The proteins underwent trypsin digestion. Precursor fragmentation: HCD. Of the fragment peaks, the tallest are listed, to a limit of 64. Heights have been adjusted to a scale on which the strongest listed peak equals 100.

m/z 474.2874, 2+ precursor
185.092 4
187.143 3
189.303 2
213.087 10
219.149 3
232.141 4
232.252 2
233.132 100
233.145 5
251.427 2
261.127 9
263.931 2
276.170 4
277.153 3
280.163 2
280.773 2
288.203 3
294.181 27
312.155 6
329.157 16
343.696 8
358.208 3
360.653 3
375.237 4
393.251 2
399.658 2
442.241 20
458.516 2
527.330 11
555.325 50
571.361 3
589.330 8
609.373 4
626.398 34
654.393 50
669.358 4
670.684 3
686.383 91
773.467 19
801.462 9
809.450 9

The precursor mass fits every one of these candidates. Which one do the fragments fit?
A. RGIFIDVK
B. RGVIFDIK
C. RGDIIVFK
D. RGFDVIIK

Option C: RGDIIVFK.

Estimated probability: 0.99
Peak annotations: 276.17 [y2-H2O], 277.15 [y2-NH3], 294.18 [y2], 329.16 [b3], 375.24 [y3-H2O], 393.25 [y3], 442.24 [b4], 527.33 [a5], 555.33 [b5], 626.40 [a6], 654.39 [b6], 773.47 [a7], 801.46 [b7]